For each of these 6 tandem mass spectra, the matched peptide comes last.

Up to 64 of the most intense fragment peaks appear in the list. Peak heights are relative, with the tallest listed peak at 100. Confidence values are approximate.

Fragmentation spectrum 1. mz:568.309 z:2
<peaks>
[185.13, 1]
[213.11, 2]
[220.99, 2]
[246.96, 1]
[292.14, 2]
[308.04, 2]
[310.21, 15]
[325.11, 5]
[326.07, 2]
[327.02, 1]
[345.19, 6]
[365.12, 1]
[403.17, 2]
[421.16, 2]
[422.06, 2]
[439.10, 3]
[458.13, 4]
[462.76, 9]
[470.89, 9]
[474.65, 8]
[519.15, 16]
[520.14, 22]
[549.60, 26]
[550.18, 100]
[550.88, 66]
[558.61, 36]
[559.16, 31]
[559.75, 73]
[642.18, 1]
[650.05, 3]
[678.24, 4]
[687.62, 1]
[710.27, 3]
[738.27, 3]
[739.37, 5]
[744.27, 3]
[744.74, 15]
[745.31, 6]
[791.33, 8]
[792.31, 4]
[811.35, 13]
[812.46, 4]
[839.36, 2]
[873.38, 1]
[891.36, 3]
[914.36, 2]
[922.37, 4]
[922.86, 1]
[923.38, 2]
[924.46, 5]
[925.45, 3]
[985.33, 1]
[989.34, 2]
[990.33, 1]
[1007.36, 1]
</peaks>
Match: NPITDHLPTK (prob. 0.99)
Formula: C50H82N14O16; Monoisotopic mass: 1134.6033 Da; Protein: Ribosomal RNA small subunit methyltransferase NEP1 (EMG1, Q06287); Measured neutral mass: 1134.603 Da
Ions assigned:
- 345.19: y3+ +PTK
- 458.13: y4+ +L
- 710.27: y6+ +DH
- 811.35: y7+ +T
- 924.46: y8+ +I
- 462.76: y8++
- 325.11: b3+ +NPI
- 678.24: b6+ +TDH
- 791.33: b7+ +L
- 559.16: prec-H2O++
- 792.31: b7+ isotope
- 812.46: y7+ isotope
- 925.45: y8+ isotope

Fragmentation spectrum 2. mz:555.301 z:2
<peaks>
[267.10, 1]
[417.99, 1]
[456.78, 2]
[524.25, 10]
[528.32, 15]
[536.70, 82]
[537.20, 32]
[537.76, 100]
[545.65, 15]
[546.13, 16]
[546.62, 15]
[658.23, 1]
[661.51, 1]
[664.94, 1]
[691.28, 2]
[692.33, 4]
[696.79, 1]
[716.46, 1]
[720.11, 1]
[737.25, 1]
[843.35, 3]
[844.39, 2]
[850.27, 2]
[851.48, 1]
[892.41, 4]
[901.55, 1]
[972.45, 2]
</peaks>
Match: HEQEVNLLK (prob. 0.90)
Formula: C48H80N14O16; Monoisotopic mass: 1108.5877 Da; Protein: Autophagy-related protein 11 (ATG11, Q12527); Measured neutral mass: 1108.587 Da
Ions assigned:
- 843.35: y7+
- 972.45: y8+ +E
- 524.25: b4+
- 737.25: b6+ +VN
- 546.13: prec-H2O++
- 844.39: y7+ isotope

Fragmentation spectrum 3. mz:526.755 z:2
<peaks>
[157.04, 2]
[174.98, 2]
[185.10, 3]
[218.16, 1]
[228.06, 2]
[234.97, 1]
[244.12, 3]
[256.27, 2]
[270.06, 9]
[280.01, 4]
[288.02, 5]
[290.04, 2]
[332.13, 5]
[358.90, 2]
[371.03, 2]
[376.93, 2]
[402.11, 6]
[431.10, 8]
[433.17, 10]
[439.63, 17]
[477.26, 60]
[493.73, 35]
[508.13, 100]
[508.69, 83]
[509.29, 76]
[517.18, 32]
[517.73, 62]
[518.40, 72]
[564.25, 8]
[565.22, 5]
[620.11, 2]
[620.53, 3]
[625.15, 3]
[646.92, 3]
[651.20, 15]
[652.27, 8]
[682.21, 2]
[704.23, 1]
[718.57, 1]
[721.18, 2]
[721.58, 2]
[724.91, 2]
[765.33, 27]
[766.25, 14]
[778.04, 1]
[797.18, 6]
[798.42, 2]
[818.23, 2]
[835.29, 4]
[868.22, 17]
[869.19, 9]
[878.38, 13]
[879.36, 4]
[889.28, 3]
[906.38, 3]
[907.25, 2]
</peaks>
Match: SSLNSMTNAK (prob. 0.99)
Formula: C41H73N13O17S; Monoisotopic mass: 1051.4968 Da; Protein: Mediator of RNA polymerase II transcription subunit 14 (RGR1, P19263); Measured neutral mass: 1051.495 Da
Ions assigned:
- 332.13: y3+ +NAK
- 433.17: y4+ +T
- 564.25: y5+ +M
- 651.20: y6+ +S
- 765.33: y7+ +N
- 878.38: y8+ +L
- 439.63: y8++
- 174.98: b2+ +SS
- 288.02: b3+ +L
- 402.11: b4+ +N
- 620.11: b6+ +SM
- 835.29: b8+ +TN
- 906.38: b9+ +A
- 157.04: b2-H2O+
- 270.06: b3-H2O+
- 889.28: b9-NH3+
- 517.73: prec-H2O++
- 652.27: y6+ isotope
- 766.25: y7+ isotope
- 879.36: y8+ isotope
- 907.25: b9+ isotope

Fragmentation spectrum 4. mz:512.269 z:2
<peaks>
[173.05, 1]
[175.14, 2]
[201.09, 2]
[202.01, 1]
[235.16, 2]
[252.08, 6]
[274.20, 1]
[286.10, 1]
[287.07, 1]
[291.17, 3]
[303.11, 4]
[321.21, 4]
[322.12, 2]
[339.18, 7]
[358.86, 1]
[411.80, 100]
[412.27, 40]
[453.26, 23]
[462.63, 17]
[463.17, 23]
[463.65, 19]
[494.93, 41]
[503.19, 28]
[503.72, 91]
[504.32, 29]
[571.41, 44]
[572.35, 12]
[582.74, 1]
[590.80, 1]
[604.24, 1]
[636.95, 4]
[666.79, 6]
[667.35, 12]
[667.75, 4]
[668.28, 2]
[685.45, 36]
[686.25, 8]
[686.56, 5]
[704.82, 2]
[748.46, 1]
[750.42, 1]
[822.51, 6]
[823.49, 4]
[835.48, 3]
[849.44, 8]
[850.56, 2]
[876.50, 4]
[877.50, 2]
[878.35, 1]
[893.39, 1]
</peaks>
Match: NSHNPSLVR (prob. 0.99)
Formula: C42H70N16O14; Monoisotopic mass: 1022.5257 Da; Protein: Putative ATP-dependent RNA helicase YLR419W (YLR419W, Q06698); Measured neutral mass: 1022.523 Da
Ions assigned:
- 175.14: y1+ +R
- 274.20: y2+ +V
- 571.41: y5+ +PSL
- 685.45: y6+ +N
- 822.51: y7+ +H
- 411.80: y7++
- 339.18: b3+ +NSH
- 453.26: b4+ +N
- 750.42: b7+ +PSL
- 849.44: b8+ +V
- 667.35: y6-H2O+
- 321.21: b3-H2O+
- 503.72: prec-H2O++
- 572.35: y5+ isotope
- 686.25: y6+ isotope
- 823.49: y7+ isotope
- 850.56: b8+ isotope

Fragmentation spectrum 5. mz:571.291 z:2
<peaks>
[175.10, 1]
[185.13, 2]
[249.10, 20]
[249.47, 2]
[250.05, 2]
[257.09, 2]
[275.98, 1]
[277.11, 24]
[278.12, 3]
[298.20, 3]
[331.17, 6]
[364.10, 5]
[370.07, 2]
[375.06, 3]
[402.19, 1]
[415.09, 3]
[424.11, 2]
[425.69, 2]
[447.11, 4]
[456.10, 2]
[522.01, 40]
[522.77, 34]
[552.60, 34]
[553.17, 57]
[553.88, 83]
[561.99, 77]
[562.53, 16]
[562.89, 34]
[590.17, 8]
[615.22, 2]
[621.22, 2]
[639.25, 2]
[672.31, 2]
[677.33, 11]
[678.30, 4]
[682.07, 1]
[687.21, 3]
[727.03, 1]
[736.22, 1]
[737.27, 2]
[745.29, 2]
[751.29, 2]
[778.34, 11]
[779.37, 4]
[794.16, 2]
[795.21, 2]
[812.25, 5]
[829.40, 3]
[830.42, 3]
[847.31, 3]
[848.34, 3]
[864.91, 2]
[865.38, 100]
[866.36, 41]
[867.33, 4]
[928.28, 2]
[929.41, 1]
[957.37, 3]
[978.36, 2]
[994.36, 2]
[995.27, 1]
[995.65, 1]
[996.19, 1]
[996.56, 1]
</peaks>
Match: YLSTSSGAVEK (prob. 0.99)
Formula: C49H80N12O19; Monoisotopic mass: 1140.5663 Da; Protein: Putative ATP-dependent RNA helicase YLR419W (YLR419W, Q06698); Measured neutral mass: 1140.567 Da
Ions assigned:
- 375.06: y3+ +VEK
- 590.17: y6+ +SGA
- 677.33: y7+ +S
- 778.34: y8+ +T
- 865.38: y9+ +S
- 277.11: b2+ +YL
- 364.10: b3+ +S
- 639.25: b6+ +TSS
- 847.31: y9-H2O+
- 447.11: b4-H2O+
- 249.10: a2+
- 561.99: prec-H2O++
- 779.37: y8+ isotope

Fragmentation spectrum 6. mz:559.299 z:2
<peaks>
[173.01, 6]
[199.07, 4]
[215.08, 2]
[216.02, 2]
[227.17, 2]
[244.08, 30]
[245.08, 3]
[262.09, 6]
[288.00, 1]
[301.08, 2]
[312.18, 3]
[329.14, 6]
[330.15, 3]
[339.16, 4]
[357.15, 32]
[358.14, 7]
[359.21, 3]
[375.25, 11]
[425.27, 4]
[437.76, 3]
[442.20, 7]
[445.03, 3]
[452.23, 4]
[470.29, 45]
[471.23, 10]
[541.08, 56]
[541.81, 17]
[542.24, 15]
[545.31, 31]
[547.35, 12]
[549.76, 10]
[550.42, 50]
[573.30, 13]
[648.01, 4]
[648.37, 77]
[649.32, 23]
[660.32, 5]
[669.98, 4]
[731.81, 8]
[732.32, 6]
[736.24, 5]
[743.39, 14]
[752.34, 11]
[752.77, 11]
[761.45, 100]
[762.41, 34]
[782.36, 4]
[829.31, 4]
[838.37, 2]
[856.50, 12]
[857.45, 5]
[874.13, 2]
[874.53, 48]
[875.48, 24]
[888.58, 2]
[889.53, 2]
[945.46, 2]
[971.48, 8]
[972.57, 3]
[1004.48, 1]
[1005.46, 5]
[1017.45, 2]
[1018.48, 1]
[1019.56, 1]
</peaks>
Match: DGALLCGILDK (prob. 0.90)
Protein: DNA-directed RNA polymerase I subunit RPA190 (RPA190, P10964); Measured neutral mass: 1116.583 Da
Ions assigned:
- 262.09: y2+ +DK
- 375.25: y3+ +L
- 545.31: y5+ +GI
- 648.37: y6+ +C
- 761.45: y7+ +L
- 874.53: y8+ +L
- 437.76: y8++
- 173.01: b2+ +DG
- 244.08: b3+ +A
- 357.15: b4+ +L
- 470.29: b5+ +L
- 573.30: b6+ +C
- 743.39: b8+ +GI
- 856.50: b9+ +L
- 971.48: b10+ +D
- 339.16: b4-H2O+
- 452.23: b5-H2O+
- 329.14: a4+
- 550.42: prec-H2O++
- 471.23: b5+ isotope
- 649.32: y6+ isotope
- 762.41: y7+ isotope
- 875.48: y8+ isotope
- 972.57: b10+ isotope

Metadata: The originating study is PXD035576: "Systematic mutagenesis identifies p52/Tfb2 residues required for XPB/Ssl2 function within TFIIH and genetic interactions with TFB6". Species: Saccharomyces cerevisiae. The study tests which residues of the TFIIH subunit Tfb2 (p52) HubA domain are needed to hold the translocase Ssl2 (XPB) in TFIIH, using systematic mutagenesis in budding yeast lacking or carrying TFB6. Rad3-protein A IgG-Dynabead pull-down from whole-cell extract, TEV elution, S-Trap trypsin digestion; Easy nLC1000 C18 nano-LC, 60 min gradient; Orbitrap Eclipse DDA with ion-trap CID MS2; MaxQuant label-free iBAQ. Digestion protease: trypsin. For these measurements the instrument was Orbitrap Eclipse. Expect fragment mass errors of up to 0.5 m/z.